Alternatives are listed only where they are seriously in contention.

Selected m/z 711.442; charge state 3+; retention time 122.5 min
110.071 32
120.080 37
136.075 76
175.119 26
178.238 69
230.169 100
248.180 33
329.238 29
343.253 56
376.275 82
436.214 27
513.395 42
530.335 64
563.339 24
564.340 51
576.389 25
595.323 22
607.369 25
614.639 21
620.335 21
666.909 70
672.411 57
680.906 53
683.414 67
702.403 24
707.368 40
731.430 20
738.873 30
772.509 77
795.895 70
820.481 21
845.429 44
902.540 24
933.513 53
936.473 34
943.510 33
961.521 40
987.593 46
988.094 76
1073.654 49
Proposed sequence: (+229.16)-VMEIK(+229.16)PGFPVTVK(+229.16) (prob. 99%)
Modifications: a TMT 6/10/11-plex tag on the N-terminus, a TMT 6/10/11-plex tag on K5 and a TMT 6/10/11-plex tag on K13; Intensity explained: 35%; Protein's organism: Felis catus; Order not fixed by the main ion series: M2-I4, P6-G7, P9-V10, T11-V12
Marked peaks:
110.071 32 n/a
120.080 37 immonium F
136.075 76 n/a
175.119 26 n/a
178.238 69 n/a
230.169 100 intact tag
248.180 33 n/a
329.238 29 b1
343.253 56 n/a
376.275 82 y1
436.214 27 n/a
513.395 42 n/a
530.335 64 b5 2+
563.339 24 n/a
564.340 51 n/a
576.389 25 y3
595.323 22 n/a
607.369 25 b7 2+
614.639 21 n/a
620.335 21 n/a
666.909 70 n/a
672.411 57 n/a
680.906 53 b8 2+
683.414 67 n/a
702.403 24 b4
707.368 40 n/a
731.430 20 int MEIK(+229.16)
738.873 30 n/a
772.509 77 y5
795.895 70 n/a
820.481 21 b11-H2O 2+
845.429 44 n/a
902.540 24 y12 2+
933.513 53 n/a
936.473 34 n/a
943.510 33 n/a
961.521 40 n/a
987.593 46 n/a
988.094 76 n/a
1073.654 49 y8

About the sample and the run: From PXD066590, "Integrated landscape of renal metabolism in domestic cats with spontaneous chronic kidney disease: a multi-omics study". The biological material was derived from Felis catus. The sample: material: kidney cortex. Digested with trypsin. MS instrument: Orbitrap Fusion Lumos.